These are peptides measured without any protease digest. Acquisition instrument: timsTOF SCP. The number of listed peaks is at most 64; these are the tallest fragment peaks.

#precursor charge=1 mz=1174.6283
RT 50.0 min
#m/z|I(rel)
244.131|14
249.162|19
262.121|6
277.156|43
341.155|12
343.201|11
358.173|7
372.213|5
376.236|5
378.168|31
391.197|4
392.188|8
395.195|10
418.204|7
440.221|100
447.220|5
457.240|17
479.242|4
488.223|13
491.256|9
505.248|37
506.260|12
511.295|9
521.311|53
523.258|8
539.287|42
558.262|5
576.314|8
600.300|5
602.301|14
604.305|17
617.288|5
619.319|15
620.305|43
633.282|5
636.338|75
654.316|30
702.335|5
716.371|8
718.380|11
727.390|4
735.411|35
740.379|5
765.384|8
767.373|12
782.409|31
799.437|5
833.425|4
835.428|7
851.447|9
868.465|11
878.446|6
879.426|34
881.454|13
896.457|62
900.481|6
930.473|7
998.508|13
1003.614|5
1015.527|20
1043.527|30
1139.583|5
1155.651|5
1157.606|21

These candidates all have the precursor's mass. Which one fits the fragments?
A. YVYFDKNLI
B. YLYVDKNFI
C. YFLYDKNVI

The answer is YLYVDKNFI, option B. b and y ion matches: 1 for A, 10 for B and 2 for C.

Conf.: secure
Peaks accounted for: y(4) (521.311); y(5) (636.338); y(6) (735.411); b(2) (277.156); b(3) (440.221); b(4) (539.287); b(5) (654.316); b(6) (782.409); b(7) (896.457); b(8) (1043.527); y(5)-NH3 (619.319); y(6)-NH3 (718.380); y(7)-NH3 (881.454); b(6)-NH3 (765.384); b(7)-H2O (878.446); b(7)-NH3 (879.426); a(2) (249.162); a(4) (511.295); a(7) (868.465); a(8) (1015.527); int. DK (244.131); int. NF (262.121); int. VDK (343.201); int. DKN (358.173); int. YVD (378.168); int. VDKN (457.240); int. LYVD (491.256); int. DKNF (505.248); int. YVDK (506.260)